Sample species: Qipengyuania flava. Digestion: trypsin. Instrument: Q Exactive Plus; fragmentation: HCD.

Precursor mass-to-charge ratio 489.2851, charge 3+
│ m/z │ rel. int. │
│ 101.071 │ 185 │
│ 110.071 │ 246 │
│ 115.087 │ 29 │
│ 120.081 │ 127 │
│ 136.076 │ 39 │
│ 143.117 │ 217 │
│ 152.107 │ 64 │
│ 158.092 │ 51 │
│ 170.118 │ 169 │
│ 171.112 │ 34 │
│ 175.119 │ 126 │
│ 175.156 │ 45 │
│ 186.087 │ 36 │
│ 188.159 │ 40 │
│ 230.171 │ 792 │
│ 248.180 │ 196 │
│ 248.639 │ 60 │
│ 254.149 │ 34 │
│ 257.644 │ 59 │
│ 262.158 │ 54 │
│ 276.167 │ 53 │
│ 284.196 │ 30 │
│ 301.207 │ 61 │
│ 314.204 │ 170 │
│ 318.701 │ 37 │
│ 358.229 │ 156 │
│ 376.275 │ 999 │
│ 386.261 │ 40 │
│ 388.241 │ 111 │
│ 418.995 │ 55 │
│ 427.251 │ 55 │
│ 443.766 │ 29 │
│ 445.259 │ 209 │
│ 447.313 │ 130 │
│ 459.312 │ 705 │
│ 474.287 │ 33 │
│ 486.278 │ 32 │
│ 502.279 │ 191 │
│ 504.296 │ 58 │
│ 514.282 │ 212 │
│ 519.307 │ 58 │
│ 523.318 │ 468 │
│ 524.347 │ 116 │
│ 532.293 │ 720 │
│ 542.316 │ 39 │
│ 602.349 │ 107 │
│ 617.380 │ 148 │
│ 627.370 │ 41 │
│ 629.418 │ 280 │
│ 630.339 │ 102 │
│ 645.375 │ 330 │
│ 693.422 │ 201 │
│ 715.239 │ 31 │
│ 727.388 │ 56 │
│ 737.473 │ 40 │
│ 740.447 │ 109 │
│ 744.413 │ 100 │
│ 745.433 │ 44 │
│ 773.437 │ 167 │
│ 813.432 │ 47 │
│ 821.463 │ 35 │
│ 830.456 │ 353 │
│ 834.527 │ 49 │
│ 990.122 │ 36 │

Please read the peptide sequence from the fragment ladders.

The precursor appears at m/z 489.2851 with charge 3+; its neutral mass is 1464.833 Da.

Stepping through the b ions from the N-terminus, beginning from a proton (1.007):
b1 358.229: +357.222 = Q with the terminal +229.16
b2 445.259: +87.030 = S
b3 532.293: +87.034 = S
b4 645.375: +113.082 = L/I
b5 773.437: +128.062 = Q
b6 830.456: +57.019 = G
The last b ion falls 617.37 short of MH+ minus water, which corresponds to a gap (residues unknown)

From these steps alone: [+229.1629]-QSSLQG{617.37}. L = Leu or Ile.

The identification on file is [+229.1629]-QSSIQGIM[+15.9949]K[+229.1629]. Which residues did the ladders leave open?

IM[+15.9949]K[+229.1629] weighs 617.377, for the gap of 617.37.
Peptide mass: 1464.838 Da (calculated).

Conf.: 0.99
Peak identities: y1 (376.275), y2++ (262.158), y3++ (318.701), y4 (693.422), b1 (358.229), b2 (445.259), b3 (532.293), b4 (645.375), b5 (773.437), b6 (830.456), y2-CH4SO (459.312), y4-CH4SO (629.418), b2-H2O (427.251), b3-H2O (514.282), b4-H2O (627.370), b6-NH3 (813.432), a3 (504.296), a4 (617.380), int GI-CO (143.117), int QG-CO (158.092), int GI (171.112), int QG (186.087), imm(Q) (101.071), intact tag (230.171)